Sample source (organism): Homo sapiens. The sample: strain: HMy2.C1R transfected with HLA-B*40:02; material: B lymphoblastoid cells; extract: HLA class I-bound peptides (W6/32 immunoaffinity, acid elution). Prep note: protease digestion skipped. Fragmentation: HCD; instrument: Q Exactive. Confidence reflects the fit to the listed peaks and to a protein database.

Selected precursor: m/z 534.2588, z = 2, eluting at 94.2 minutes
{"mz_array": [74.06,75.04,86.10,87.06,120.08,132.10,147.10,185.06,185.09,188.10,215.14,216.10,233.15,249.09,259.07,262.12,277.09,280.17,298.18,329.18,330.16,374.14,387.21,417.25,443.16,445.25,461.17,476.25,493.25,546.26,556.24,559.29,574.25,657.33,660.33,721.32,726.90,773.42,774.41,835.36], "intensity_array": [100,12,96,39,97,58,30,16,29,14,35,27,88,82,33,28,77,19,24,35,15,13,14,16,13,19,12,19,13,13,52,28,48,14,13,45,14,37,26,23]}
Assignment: M[Oxidation]EPSIFNTL
Chance of being right: 99%
PTMs: oxidation on M1
Molecular formula: C47H74N10O16S
Matched intensity: 90%
Cleavages seen: 7 of 8
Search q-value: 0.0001
Protein: Negative elongation factor C/D (NELFCD, Q8IXH7)
Organism: Homo sapiens
Residues whose order the peaks leave open: M1-E2
Fragment annotation:
74.06 Imm-T
86.10 Imm-L/I
87.06 Imm-N
120.08 Imm-F
132.10 y1
185.09 int. PS
188.10 int. NT-CO
215.14 y2-H2O
216.10 int. NT
233.15 y2
249.09 a2
259.07 b2-H2O
262.12 int. FN
277.09 b2
280.17 int. PSI-H2O
298.18 int. PSI
329.18 y3-H2O
330.16 y3-NH3
374.14 b3
443.16 b4-H2O
445.25 int. PSIF
461.17 b4
476.25 y4-H2O
546.26 a5
556.24 b5-H2O
559.29 int. PSIFN
574.25 b5
657.33 b6-CH4SO
660.33 int. PSIFNT
721.32 b6
773.42 y7-H2O
835.36 b7